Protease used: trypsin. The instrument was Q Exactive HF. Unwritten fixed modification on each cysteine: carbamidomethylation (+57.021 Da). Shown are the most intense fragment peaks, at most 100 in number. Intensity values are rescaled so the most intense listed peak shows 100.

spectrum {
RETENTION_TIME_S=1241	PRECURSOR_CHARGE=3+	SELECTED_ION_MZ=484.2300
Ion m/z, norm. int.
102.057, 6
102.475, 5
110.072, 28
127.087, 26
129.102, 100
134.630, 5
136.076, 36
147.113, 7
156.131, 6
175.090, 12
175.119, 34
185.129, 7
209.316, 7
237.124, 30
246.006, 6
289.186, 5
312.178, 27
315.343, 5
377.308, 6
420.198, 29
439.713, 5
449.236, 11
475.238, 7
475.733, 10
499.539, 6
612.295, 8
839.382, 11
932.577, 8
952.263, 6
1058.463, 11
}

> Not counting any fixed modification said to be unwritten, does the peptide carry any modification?
No reportable modification.

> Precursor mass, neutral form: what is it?
The expression (m/z − 1.00728) × 3 evaluates to 1449.668 Da.

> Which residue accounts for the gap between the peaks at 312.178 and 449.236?
Gap of 137.058 observed, consistent with residue mass 137.059 for histidine (H).

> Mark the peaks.
m/z 175.119: y1
m/z 312.178: y2
m/z 449.236: y3
m/z 612.295: y4
m/z 1058.463: y8
m/z 839.382: b7
m/z 420.198: b7++
m/z 102.057: imm. E
m/z 110.072: imm. H
m/z 136.076: imm. Y

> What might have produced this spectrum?
KTYSTEEYHHR (confidence 0.99)

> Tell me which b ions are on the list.
b7.

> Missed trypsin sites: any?
1: after K1.